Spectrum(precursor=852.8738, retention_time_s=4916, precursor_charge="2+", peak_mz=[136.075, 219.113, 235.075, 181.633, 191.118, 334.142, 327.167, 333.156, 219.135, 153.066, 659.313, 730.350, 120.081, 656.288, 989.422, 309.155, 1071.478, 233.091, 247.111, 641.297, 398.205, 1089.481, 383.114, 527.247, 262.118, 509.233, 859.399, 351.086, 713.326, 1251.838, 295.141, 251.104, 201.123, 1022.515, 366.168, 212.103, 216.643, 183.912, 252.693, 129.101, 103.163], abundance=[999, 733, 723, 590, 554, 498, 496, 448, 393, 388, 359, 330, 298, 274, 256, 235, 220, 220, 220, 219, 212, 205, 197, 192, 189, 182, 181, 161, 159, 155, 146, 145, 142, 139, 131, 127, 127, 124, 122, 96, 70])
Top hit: AFNPTQAEETYSM(ox)VT
Estimated probability: 0.99
Modifications: oxidation on M13
Molecular formula: C73H109N17O28S
Monoisotopic mass: 1703.7349 Da
Precursor error: -1.1 ppm
Backbone bonds with an ion: 8 of 14
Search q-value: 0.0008
From protein: Photosystem II D2 protein (psbD, P56761)
Location: 235-249
Taxon: Arabidopsis thaliana
Peptide ends: one end was not made by the enzyme
Residues the ladder does not order: A1-F2, P4-Q6, E9-T10, Y11-S12, V14-T15
What each peak is:
  219.135 y_2 +VT
  366.168 y_3 +M(ox)
  219.113 b_2 +AF
  333.156 b_3 +N
  659.313 b_6 +PTQ
  730.350 b_7 +A
  859.399 b_8 +E
  1089.481 b_10 +ET
  201.123 y_2-18
  641.297 b_6-18
  713.326 b_7-17
  1071.478 b_10-18
  191.118 a_2
  212.103 internal NP
  233.091 internal YS-18
  235.075 internal SM(ox)
  247.111 internal M(ox)V
  251.104 internal YS
  262.118 internal FN
  309.155 internal PTQ-18
  327.167 internal PTQ
  334.142 internal SM(ox)V
  398.205 internal PTQA
  527.247 internal PTQAE
  656.288 internal PTQAEE
  120.081 imm(F)
  136.075 imm(Y)

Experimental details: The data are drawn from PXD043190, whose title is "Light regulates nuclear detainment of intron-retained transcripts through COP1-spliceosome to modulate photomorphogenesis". Sample organism: Arabidopsis thaliana. Recorded for this sample: genotype: DCS1 overexpression (YFP tag); treatment: immunoprecipitation bait DCS1 (YFP tag). Digest: trypsin. Instrument used: Orbitrap Fusion. Fragmentation used: HCD.